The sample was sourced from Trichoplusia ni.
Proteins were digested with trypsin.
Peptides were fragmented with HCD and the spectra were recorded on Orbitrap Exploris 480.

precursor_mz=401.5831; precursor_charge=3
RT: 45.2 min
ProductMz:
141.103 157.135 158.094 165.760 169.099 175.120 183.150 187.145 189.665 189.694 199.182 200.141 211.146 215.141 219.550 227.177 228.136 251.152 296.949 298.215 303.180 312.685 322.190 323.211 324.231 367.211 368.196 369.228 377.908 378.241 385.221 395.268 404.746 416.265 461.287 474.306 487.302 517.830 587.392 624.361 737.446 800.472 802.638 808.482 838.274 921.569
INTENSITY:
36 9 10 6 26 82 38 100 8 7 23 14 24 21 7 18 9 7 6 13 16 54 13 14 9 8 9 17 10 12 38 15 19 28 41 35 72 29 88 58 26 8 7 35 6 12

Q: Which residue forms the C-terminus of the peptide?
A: R (arginine).

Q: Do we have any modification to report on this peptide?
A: The answer is no.

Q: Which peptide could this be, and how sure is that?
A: APLLALHALGAR
Match probability: 99%

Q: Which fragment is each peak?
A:
175.120 → y1
487.302 → y5
624.361 → y6
312.685 → y6(2+)
461.287 → y9(2+)
183.150 → internal-PL-28
141.103 → a2
808.482 → y8
517.830 → y10(2+)
416.265 → y4
169.099 → b2
737.446 → y7
211.146 → internal-PL
199.182 → internal-LL-28
404.746 → y8(2+)
227.177 → internal-LL
369.228 → y7(2+)
303.180 → y3
395.268 → b4
322.190 → internal-ALH
298.215 → internal-LLA
921.569 → y9
378.241 → y11(3+) isotope
377.908 → y11(3+)
158.094 → y1-17
324.231 → internal-PLL
251.152 → internal-LH